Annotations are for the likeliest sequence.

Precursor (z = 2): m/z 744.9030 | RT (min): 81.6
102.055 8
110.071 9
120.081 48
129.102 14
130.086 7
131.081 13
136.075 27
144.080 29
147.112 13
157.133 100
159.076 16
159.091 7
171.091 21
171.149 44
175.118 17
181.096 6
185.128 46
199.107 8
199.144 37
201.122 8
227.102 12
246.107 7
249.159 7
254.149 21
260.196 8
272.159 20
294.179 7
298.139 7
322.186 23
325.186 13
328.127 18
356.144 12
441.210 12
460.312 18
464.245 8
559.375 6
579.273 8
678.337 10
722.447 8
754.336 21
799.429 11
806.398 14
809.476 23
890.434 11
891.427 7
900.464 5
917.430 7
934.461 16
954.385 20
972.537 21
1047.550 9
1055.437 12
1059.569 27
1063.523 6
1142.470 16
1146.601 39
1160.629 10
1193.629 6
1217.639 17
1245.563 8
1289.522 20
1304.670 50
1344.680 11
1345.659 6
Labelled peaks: a2 157.133; y12 1304.670; b2 185.128; y10 1146.601; imm Y 136.075; y9 1059.569; y7 809.476; b3-H2O 254.149; y8 972.537; b3 272.159; y4 460.312; y11 1217.639; internal SA 159.076; y1-H2O 129.102; y1 147.112; b4-H2O 325.186; internal SA-CO 131.081; y6 722.447; internal IS 201.122; y2 260.196; internal SAS 246.107; y1-NH3 130.086; y5 559.375
Best match: AISASSYSYVSLLK, probability 0.99
Mods: none
Formula: C68H109N15O22
Precursor mass error: +2.9 ppm
Intensity explained: 47%
Observed mass: 1487.791 Da
Termini: one end was not made by the enzyme
Residues whose order the peaks leave open: A1-I2, S11-L12

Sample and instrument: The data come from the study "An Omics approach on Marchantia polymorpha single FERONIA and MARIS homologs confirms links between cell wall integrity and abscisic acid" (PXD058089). Sample from Marchantia polymorpha. Sample details: run type: fraction series; material: thallus with rhizoids; pooled conditions: Tak-1, Tak-2, Mpfer-1, Mpmri-1; extract: strong cation exchange fractionation; fraction: SCX fraction 8. The enzyme used for digestion was trypsin. These are HCD spectra acquired on Q Exactive Plus.